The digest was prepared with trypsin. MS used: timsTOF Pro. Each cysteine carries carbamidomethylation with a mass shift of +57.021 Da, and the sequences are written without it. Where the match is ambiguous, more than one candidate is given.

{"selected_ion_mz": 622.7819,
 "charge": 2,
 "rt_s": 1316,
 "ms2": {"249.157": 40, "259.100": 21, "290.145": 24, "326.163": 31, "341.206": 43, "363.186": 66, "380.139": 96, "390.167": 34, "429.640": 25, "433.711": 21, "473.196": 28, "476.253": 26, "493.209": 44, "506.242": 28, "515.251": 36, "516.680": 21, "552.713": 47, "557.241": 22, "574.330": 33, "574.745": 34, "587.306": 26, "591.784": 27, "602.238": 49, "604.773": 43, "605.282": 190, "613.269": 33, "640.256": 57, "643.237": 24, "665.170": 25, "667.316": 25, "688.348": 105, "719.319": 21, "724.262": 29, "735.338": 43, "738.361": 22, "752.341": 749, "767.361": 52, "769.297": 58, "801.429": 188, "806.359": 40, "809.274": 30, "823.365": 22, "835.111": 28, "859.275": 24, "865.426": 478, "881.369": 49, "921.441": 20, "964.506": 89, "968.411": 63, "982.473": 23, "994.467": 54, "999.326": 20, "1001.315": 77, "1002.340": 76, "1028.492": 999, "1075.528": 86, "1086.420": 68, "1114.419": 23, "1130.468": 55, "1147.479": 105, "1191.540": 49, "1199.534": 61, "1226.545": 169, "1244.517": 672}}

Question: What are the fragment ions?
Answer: y3 = 363.186, b3 = 380.139, int IM[Oxidation]E = 390.167, y8-NH3 2+ = 506.242, y5-H2O = 587.306, b5 = 640.256, y6-CH4SO = 688.348, y6 = 752.341, b6 = 769.297, y7-CH4SO = 801.429, y7 = 865.426, y8 = 1028.492

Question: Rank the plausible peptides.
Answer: {"SEYIM[Oxidation]ELTDK": 0.99}

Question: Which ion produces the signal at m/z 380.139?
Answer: m/z 380.139 is b3: the first 3 residues (SEY), charge 1+.